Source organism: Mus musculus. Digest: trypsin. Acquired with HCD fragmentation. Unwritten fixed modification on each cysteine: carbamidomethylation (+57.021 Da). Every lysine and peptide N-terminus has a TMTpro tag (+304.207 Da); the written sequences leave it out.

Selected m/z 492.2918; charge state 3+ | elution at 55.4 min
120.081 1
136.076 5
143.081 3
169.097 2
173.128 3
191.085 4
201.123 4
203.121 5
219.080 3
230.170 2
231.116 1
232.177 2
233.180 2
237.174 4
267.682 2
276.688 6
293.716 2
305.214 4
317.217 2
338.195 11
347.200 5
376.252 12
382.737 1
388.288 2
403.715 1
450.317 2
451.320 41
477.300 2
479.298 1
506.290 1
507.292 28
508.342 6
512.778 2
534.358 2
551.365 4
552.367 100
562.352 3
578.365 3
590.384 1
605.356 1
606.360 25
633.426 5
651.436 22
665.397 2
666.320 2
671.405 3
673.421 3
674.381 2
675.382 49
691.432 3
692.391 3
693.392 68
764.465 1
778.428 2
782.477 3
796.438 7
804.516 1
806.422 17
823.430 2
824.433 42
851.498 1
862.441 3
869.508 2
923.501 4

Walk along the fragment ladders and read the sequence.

The precursor ion at m/z 492.2918 carries charge 3+, so its neutral mass is 1473.854 Da.

We read the y series from the C-terminus, starting from water plus a proton (19.018):
y1 451.320: +432.302 = K(+304.21)
y2 552.367: +101.047 = T
y3 651.436: +99.069 = V
y4 782.477: +131.041 = M
y5 869.508: +87.031 = S
MH+ minus the last y ion: 605.35 = a gap, not read here

b fragments, read from the N-terminus, starting with one proton (1.007):
b1 376.252: +375.245 = A with the terminal +304.21
b2 507.292: +131.040 = M
b3 606.360: +99.068 = V
b4 693.392: +87.032 = S
b5 824.433: +131.041 = M
b6 923.501: +99.068 = V
The gap from the last b ion to the whole peptide (MH+, less water) is 533.35, which corresponds to a gap (could be K(+304.21) + T, in either order)

The peptide comes out as AMVSMVTK, calculated mass 1473.854 Da.

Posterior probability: 0.99
Peak annotations: y(2) = 552.367; b(4) = 693.392; b(4)-H2O = 675.382; b(5) = 824.433; y(1) = 451.320; b(2) = 507.292; b(3) = 606.360; y(3) = 651.436; b(5)-H2O = 806.422; b(1) = 376.252; a(5) = 796.438; y(2)++ = 276.688; y(3)-H2O = 633.426; internal-MV-CO = 203.121; internal-VT = 201.123; internal-SM-CO = 191.085; intact tag = 305.214; b(6) = 923.501; y(4) = 782.477; a(3) = 578.365; internal-SM = 219.080; internal-VT-CO = 173.128; y(3)-H2O++ = 317.217; y(2)-H2O = 534.358; a(4) = 665.397; y(5) = 869.508; y(2)-H2O++ = 267.682; internal-MV = 231.116; y(4)-H2O++ = 382.737; y(4)-H2O = 764.465; y(5)-H2O = 851.498; a(2) = 479.298